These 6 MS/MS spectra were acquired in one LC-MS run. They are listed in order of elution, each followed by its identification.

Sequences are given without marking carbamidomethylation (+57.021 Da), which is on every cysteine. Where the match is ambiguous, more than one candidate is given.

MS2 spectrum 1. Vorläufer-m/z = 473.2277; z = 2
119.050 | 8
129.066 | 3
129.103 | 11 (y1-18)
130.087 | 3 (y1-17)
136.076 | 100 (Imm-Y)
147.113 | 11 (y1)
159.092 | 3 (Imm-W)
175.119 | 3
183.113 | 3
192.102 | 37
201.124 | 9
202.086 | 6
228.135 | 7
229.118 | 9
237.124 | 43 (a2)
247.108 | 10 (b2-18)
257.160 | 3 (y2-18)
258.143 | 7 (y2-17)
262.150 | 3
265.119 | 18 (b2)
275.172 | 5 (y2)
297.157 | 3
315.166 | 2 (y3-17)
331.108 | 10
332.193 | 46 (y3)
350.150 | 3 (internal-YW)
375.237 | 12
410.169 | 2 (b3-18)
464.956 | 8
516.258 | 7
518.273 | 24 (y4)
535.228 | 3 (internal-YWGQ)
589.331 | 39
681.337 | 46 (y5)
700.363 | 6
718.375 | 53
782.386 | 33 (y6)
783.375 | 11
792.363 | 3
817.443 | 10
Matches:
1. YTYWGQK (99%)
Calculated mass: 944.4392 Da
Protein: Testis-expressed protein 13A (TEX13A, Q9BXU3)
Location: 257-263
Residues whose order the peaks leave open: none

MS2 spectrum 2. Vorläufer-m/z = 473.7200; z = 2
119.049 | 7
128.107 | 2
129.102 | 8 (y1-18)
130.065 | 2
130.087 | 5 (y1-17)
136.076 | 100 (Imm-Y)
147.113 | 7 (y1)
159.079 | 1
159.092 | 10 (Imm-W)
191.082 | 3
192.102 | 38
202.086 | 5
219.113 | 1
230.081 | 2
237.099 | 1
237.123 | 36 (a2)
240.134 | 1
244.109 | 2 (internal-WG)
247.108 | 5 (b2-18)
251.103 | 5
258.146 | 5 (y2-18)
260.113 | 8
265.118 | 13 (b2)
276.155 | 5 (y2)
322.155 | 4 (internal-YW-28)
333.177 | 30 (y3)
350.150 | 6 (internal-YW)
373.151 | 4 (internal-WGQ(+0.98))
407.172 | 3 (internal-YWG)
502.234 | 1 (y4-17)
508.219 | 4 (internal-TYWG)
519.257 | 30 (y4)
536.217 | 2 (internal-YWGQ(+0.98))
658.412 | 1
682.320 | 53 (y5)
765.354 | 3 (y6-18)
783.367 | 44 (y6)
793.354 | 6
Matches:
1. YTYWGQ(+0.98)K (99%)
Calculated mass: 945.4232 Da
Protein: Testis-expressed protein 13A (TEX13A, Q9BXU3)
Location: 257-263
Residues whose order the peaks leave open: none

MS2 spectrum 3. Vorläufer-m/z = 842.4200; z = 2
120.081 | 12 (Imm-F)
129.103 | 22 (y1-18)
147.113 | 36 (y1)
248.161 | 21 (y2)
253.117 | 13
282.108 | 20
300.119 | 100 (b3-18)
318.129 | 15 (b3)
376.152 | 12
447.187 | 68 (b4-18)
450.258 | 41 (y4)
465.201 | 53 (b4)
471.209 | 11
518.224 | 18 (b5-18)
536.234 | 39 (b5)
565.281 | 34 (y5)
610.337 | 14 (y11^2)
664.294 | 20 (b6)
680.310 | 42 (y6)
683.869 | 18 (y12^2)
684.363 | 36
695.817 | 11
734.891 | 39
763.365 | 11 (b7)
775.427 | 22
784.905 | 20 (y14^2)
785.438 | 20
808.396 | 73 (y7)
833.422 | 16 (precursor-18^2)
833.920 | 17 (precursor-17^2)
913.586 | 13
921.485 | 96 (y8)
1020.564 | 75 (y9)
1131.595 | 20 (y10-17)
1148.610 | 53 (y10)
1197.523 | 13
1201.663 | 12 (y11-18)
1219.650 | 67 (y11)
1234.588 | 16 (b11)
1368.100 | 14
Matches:
1. DTTFAQVLKDDTTTK (90%)
Calculated mass: 1682.8363 Da
Protein: CCR4-NOT transcription complex subunit 9 (CNOT9, Q92600)
Location: 259-273
Residues whose order the peaks leave open: none

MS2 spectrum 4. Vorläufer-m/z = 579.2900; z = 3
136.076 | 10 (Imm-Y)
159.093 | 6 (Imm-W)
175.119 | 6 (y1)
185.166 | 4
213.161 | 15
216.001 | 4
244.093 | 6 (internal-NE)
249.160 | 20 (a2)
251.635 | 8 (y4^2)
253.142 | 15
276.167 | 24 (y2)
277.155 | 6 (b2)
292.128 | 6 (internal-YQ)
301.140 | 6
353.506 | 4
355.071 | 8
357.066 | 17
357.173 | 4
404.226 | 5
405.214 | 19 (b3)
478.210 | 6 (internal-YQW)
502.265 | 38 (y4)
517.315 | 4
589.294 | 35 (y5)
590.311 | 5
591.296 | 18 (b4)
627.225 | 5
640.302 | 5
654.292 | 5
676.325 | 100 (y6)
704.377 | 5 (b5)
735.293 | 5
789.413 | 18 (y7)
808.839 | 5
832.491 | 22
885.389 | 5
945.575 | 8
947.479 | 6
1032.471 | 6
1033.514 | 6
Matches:
1. IYQWINELSSPETR (90%)
Calculated mass: 1734.8577 Da
Protein: CCR4-NOT transcription complex subunit 9 (CNOT9, Q92600)
Location: 22-35
Residues whose order the peaks leave open: I1-Y2, N6-E7, P11-E12

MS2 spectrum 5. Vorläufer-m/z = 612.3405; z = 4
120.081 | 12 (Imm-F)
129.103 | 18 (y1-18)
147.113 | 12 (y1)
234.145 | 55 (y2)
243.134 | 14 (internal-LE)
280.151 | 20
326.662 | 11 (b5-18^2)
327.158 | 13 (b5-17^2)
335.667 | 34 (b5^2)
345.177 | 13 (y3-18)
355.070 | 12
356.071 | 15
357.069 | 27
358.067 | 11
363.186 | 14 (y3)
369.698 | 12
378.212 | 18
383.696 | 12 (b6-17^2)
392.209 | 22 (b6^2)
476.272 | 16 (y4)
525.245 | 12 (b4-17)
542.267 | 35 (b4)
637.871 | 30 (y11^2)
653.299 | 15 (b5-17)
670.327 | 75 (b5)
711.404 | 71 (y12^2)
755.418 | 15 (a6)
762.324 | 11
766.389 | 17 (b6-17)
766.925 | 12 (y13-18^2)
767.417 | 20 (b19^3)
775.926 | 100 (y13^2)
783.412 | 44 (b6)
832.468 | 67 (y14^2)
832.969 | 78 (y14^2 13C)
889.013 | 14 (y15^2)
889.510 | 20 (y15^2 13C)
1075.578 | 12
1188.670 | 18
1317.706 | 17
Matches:
1. QREQQLLEFLDRLTSLLESK (99%)
Calculated mass: 2445.3227 Da
Protein: Tetratricopeptide repeat protein 5 (TTC5, Q8N0Z6)
Location: 262-281
Residues whose order the peaks leave open: Q1-Q4, L10-L16

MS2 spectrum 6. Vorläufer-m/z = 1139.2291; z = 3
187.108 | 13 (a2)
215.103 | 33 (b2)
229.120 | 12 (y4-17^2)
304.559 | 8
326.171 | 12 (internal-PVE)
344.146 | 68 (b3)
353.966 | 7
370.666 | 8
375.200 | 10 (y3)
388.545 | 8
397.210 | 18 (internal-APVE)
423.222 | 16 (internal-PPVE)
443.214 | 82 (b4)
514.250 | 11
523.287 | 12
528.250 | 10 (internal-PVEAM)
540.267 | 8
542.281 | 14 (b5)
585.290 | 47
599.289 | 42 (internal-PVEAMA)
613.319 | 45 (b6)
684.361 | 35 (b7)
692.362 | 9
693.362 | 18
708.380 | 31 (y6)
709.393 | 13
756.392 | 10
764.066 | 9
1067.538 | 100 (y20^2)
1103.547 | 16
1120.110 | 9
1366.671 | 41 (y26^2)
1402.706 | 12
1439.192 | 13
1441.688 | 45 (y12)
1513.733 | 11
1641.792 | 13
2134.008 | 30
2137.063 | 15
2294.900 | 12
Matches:
1. DVEVVAAPVEAMAPPVEAGAAPMETQFPHVEAR (90%)
Calculated mass: 3414.6588 Da
Protein: Testis-expressed protein 13A (TEX13A, Q9BXU3)
Location: 199-231
Residues whose order the peaks leave open: D1-V2, P8-A13, P14-A21, P22-F27, P28-V30, E31-R33

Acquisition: The sample material stems from Homo sapiens. Protein digestion was performed with trypsin. Fragmentation: HCD.